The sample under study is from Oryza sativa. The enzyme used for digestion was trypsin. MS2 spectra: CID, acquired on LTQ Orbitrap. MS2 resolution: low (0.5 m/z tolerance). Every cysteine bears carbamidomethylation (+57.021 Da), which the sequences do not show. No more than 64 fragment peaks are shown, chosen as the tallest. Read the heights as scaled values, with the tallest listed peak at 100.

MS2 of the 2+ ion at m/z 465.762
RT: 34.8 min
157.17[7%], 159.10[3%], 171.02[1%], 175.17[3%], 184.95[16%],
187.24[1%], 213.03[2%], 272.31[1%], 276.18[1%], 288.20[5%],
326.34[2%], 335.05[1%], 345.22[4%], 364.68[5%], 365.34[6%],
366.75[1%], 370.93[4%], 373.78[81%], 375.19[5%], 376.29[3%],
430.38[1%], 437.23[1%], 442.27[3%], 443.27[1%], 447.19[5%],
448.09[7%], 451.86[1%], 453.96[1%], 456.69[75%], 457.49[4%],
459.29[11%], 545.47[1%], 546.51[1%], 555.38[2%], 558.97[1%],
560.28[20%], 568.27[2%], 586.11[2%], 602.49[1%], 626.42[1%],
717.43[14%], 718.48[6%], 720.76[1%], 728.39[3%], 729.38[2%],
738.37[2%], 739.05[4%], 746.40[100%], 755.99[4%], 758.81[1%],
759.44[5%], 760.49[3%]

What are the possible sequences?
AIWTNGIR
Conf.: confident

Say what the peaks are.
175.17 = y1, 288.20 = y2, 345.22 = y3, 459.29 = y4, 560.28 = y5, 746.40 = y6, 373.78 = y6^2, 184.95 = b2, 442.27 = y4-NH3, 456.69 = precursor-H2O^2, 159.10 = imm(W)

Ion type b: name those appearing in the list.
b2.

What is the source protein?
60S ribosomal protein L31 (OJ2056_H01.22-1, Q6ZGV5), residues 66 to 73.

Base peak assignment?
The signal at m/z 746.40 corresponds to y6, namely the last 6 residues (WTNGIR), charge 1+.